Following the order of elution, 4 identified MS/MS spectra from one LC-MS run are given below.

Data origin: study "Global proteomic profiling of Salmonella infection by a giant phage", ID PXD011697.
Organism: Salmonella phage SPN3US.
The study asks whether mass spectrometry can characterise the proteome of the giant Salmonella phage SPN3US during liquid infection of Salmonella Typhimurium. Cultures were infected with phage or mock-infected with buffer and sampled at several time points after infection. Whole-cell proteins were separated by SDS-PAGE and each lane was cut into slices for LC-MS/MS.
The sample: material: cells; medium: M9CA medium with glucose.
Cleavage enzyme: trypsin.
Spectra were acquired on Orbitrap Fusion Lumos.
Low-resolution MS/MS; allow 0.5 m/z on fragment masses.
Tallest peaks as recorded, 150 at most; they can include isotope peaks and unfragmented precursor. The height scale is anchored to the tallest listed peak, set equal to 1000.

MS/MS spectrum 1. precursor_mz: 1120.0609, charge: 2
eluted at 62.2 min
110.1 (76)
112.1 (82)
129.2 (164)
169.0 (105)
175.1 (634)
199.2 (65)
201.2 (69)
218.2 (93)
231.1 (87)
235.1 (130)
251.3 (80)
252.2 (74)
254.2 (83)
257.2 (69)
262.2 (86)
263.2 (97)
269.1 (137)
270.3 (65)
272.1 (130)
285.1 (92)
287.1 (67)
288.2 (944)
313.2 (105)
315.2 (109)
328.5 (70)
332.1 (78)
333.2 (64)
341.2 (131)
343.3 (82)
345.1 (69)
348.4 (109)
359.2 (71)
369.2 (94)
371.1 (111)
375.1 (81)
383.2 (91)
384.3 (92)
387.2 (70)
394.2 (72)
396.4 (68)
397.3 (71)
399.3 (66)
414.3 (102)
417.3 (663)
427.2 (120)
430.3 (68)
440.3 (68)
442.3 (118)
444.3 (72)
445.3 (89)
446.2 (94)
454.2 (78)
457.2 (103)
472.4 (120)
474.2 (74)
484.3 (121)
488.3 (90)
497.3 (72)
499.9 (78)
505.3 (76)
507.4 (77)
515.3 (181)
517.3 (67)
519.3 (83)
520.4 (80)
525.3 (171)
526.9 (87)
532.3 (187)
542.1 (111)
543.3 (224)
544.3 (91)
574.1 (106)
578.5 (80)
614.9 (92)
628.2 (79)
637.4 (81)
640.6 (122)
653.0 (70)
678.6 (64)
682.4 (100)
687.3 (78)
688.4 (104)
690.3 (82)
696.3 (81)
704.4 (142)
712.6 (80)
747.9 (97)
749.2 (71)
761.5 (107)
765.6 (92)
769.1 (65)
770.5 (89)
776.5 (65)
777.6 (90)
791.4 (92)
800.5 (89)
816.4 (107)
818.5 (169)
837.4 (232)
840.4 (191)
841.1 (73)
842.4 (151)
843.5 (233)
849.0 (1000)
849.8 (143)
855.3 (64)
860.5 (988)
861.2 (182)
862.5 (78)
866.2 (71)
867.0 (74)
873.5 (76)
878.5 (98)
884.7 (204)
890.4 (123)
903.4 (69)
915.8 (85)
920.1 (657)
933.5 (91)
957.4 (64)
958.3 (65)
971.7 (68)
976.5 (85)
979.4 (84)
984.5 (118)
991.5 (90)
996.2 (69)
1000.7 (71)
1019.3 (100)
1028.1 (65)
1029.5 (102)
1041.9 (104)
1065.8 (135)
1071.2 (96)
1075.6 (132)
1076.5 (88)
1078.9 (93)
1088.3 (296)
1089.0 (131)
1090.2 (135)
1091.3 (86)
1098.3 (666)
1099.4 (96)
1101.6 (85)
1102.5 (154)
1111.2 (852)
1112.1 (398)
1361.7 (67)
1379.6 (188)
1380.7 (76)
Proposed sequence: TGLEAAPHLTC[+57.0215]IDATRDELR (near certain)
What each peak is: immonium H at 110.1; y1+ at 175.1; b3-H2O+ at 254.2; b3+ at 272.1; y2+ at 288.2; b4-H2O+ at 383.2; y3-H2O+ at 399.3; y3+ at 417.3; a5+ at 444.3; b5-H2O+ at 454.2; b5+ at 472.4; a6+ or y4-NH3+ at 515.3; b6-H2O+ at 525.3; y4+ at 532.3; b6+ at 543.3; b6+ iso1 at 544.3; y5+ at 688.4; y13++ at 800.5; y7-NH3+ at 843.5; y14++ at 849.0; y7+ at 860.5; a9+ at 862.5; b9-NH3+ at 873.5; y15++ at 884.7; b9+ at 890.4; y16++ at 920.1; y8-H2O+ at 957.4; y17++ at 984.5; b10+ at 991.5; precursor-H2O++ at 1111.2; b13-H2O+ at 1361.7

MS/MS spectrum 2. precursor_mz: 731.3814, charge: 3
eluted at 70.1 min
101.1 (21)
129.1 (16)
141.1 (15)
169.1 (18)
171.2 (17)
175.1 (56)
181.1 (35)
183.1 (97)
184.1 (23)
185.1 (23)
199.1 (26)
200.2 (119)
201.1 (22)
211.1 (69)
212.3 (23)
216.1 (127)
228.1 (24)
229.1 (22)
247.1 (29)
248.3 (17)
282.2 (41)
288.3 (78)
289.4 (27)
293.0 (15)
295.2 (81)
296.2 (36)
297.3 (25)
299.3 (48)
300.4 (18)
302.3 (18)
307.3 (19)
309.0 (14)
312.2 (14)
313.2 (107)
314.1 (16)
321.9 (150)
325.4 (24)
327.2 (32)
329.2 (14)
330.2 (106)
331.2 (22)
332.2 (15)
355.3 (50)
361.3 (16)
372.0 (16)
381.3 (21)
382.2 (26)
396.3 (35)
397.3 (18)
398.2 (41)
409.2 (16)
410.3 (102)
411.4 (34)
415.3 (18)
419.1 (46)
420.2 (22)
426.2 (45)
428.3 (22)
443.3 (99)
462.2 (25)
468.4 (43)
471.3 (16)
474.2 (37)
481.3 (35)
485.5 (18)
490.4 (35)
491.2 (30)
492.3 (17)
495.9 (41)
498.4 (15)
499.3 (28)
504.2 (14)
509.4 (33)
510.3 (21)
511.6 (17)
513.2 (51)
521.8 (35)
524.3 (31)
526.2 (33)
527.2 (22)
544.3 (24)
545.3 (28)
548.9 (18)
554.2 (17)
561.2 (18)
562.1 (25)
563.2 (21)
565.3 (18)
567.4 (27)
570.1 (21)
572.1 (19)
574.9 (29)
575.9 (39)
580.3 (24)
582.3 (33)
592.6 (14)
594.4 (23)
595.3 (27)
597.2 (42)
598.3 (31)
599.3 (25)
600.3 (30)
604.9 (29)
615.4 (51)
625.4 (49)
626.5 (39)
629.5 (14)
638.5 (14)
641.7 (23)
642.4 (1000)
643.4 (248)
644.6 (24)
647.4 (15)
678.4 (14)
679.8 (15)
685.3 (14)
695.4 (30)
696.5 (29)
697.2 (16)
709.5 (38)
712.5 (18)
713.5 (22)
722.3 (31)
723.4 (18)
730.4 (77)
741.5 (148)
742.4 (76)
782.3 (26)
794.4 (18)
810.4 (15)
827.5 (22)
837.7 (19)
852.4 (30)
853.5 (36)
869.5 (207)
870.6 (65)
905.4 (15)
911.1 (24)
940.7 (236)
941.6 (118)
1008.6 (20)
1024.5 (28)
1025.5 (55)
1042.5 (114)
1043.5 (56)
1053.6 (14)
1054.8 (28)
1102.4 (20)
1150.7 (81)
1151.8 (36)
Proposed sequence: TNNLTADPTNPLAQVPAGEIR (near certain)
What each peak is: y1+ at 175.1; b2+ at 216.1; y2+ at 288.3; b3-NH3+ at 313.2; y6++ at 321.9; b3+ at 330.2; b4+ at 443.3; b5+ at 544.3; y5+ at 545.3; y11++ at 575.9; b6+ at 615.4; y6-NH3+ at 625.4; y6+ at 642.4; y6+ iso1 at 643.4; y7+ at 741.5; y7+ iso1 at 742.4; b8+ at 827.5; y8+ at 869.5; y8+ iso1 at 870.6; y9+ at 940.7; y9+ iso1 at 941.6; b10+ at 1042.5; b10+ iso1 at 1043.5; y11+ at 1150.7; y11+ iso1 at 1151.8

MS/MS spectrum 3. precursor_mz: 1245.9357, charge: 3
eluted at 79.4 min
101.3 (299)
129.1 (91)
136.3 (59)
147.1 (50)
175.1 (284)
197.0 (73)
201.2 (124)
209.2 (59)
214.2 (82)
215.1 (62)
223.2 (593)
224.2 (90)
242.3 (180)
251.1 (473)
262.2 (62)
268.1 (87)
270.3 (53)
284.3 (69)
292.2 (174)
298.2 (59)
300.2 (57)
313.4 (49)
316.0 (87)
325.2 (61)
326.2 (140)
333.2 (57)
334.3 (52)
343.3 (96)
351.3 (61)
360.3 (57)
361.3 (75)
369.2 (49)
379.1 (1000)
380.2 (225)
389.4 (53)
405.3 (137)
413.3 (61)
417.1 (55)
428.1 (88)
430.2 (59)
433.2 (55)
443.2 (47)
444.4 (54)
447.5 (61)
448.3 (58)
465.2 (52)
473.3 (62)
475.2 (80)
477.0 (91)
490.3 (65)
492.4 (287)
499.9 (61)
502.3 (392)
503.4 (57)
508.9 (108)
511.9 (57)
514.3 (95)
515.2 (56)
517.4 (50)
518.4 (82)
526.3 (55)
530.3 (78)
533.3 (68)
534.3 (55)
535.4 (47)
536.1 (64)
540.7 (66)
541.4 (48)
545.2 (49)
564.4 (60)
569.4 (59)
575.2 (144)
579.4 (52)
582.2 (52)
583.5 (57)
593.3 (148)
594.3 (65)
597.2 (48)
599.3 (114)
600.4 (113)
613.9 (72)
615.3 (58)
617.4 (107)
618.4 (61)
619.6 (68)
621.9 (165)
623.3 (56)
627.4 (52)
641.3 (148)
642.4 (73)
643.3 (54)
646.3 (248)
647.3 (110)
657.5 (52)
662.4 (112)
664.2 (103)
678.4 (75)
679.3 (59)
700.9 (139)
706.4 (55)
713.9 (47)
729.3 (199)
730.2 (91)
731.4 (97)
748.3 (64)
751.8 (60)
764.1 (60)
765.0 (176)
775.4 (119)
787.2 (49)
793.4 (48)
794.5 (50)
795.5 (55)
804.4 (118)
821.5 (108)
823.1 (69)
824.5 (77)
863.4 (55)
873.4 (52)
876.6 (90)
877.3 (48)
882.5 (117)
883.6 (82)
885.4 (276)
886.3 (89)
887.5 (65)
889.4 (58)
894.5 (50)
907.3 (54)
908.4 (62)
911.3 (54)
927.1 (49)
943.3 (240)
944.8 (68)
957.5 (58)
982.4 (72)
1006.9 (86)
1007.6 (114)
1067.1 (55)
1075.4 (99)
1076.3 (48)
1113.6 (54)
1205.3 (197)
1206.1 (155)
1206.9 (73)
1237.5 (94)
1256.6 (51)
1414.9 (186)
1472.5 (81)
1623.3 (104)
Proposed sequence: SYQLTAEDFGLTPYHQDQLAGGTPEENRDILTR (near certain)
What each peak is: y1+ at 175.1; a2+ at 223.2; b2+ at 251.1; a3+ at 351.3; b3+ at 379.1; b3+ iso1 at 380.2; y3+ at 389.4; b4-NH3+ at 475.2; b4+ at 492.4; y4+ at 502.3; y4+ iso1 at 503.4; y8++ at 508.9; b5-H2O+ at 575.2; b5+ at 593.3; b5+ iso1 at 594.3; y5-H2O+ at 599.3; y5+ at 617.4; y10++ at 621.9; b6-H2O+ at 646.3; y12++ at 700.9; y13++ at 729.3; y14++ at 765.0; b7-H2O+ at 775.4; b7+ at 793.4; y21+++ at 804.4; y15++ at 821.5; y16-H2O++ at 876.6; y16++ at 885.4; b8+ at 908.4; y17++ at 943.3; y18++ at 1006.9; y21++ at 1206.1; y25++ at 1414.9; y26++ at 1472.5; y29++ at 1623.3

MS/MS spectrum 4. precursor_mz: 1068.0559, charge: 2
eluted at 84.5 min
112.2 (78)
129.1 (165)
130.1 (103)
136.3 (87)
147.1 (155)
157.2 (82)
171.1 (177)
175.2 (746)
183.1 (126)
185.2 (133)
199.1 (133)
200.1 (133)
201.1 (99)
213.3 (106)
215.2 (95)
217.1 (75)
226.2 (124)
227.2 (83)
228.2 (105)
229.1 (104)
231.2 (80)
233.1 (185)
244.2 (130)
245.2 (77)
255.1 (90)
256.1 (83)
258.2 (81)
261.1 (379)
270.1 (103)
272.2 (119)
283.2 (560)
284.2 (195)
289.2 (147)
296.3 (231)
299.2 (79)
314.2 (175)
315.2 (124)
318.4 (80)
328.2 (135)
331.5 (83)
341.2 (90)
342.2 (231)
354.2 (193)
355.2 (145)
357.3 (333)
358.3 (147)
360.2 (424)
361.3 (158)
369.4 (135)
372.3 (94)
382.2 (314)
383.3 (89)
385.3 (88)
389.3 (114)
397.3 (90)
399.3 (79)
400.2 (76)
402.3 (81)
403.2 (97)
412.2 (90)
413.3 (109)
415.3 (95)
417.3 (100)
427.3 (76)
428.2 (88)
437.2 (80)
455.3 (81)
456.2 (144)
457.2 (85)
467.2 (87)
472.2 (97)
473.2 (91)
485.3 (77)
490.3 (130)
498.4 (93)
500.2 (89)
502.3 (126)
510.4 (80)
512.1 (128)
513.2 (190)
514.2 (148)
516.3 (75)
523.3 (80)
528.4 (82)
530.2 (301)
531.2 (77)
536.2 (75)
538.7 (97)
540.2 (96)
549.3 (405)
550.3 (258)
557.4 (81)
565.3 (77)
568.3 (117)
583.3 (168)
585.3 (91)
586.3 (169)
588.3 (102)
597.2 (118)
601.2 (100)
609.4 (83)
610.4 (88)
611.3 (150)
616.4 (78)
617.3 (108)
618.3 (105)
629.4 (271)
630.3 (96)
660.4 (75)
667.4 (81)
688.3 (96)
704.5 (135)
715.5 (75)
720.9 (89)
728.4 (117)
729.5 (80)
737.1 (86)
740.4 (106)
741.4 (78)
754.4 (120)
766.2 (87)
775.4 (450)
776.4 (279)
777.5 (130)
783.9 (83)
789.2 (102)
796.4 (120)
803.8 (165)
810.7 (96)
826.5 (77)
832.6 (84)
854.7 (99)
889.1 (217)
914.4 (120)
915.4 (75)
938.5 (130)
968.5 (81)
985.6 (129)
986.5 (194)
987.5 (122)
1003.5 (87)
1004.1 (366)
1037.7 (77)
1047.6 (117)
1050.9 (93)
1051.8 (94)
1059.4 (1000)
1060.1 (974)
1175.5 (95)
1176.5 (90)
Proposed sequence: EMVLGVVSQNFRPEFINR (near certain)
What each peak is: y1-H2O+ at 157.2; y1+ at 175.2; a2+ at 233.1; b2+ at 261.1; y2-NH3+ at 272.2; y2+ at 289.2; b3-H2O+ at 342.2; b3+ at 360.2; y3-NH3+ at 385.3; y3+ at 402.3; b4-H2O+ at 455.3; b4+ at 473.2; a5+ at 502.3; b5+ at 530.2; b5+ iso1 at 531.2; y4+ at 549.3; b6-H2O+ at 611.3; b6+ at 629.4; b6+ iso1 at 630.3; y5-H2O+ at 660.4; b7+ at 728.4; y6+ at 775.4; y6+ iso1 at 776.4; precursor-H2O++ at 1059.4